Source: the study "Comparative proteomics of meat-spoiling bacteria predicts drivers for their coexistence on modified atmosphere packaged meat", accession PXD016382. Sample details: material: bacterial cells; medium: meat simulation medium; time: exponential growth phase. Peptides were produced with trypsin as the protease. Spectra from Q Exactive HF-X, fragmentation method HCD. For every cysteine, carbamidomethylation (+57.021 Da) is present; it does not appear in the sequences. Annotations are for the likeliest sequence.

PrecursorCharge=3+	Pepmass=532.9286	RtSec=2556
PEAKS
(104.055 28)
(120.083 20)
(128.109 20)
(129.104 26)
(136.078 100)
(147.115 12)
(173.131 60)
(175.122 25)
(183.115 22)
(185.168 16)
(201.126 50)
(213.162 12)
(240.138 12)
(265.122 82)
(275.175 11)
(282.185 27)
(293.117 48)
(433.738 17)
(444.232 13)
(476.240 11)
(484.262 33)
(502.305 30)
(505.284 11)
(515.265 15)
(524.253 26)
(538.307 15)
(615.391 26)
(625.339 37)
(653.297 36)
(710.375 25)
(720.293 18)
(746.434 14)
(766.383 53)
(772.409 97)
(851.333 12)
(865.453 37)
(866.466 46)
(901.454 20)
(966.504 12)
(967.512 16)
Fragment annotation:
- y1 +K, 147.115
- y3 +GA, 275.175
- y5 +VQ, 502.305
- y6 +I, 615.391
- y7 +M, 746.434
- b6, 720.293
- b7 +M, 851.333
- y1-H2O, 129.104
- y2-NH3, 201.126
- b2-H2O, 240.138
- immonium M, 104.055
Best candidate: KETMDDMMIVQGAK
Probability correct: 90%
Modified residues: none | Precursor error: +17.7 ppm | Intensity explained: 20% | Cleavages seen: 6 of 13 | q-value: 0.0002 | Source protein: Demethylmenaquinone methyltransferase (menG, A0A1D2JWW0) | Protein positions: 43-56 | Species: Brochothrix thermosphacta | Precursor neutral mass: 1595.764 Da
Likely also present: YEFSTVYR [z=2] - y1 175.122, b2 293.117, y4 538.307, y5 625.339, y6 772.409, y7 901.454